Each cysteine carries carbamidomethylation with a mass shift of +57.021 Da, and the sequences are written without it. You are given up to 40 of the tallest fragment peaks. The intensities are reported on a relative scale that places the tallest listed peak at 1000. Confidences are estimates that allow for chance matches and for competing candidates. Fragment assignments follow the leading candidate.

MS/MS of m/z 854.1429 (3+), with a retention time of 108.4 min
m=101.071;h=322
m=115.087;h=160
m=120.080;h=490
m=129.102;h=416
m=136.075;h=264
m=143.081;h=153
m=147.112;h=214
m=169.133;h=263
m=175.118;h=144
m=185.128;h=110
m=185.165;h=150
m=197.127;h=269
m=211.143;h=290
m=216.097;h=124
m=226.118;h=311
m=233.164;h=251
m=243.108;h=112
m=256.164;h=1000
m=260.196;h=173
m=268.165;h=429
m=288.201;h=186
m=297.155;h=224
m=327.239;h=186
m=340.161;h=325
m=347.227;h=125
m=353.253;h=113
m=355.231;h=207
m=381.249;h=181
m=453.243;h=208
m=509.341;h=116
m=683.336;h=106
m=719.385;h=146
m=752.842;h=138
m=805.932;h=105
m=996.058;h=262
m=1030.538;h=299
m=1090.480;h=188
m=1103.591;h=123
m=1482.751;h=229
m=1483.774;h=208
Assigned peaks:
147.112 y1
260.196 y2
347.227 y3
719.385 y7
1030.538 y10
805.932 y15++
996.058 y19++
1103.591 y21++
143.081 b2
256.164 b3
355.231 b4
129.102 y1-H2O
115.087 a2
327.239 a4
268.165 internal-PVA
340.161 internal-PNQ
381.249 internal-PVAL
453.243 internal-PNQL
509.341 internal-PVALK
101.071 immonium Q
Assignment: AALVSQPVALKPNQLPVDASDVSLK, probability 0.90
Monoisotopic mass: 2559.4272 Da; Precursor mass error: -7.9 ppm; Bonds covered: 10 of 24

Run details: Peptides were generated by digestion with trypsin. Spectra from Q Exactive, fragmentation method HCD.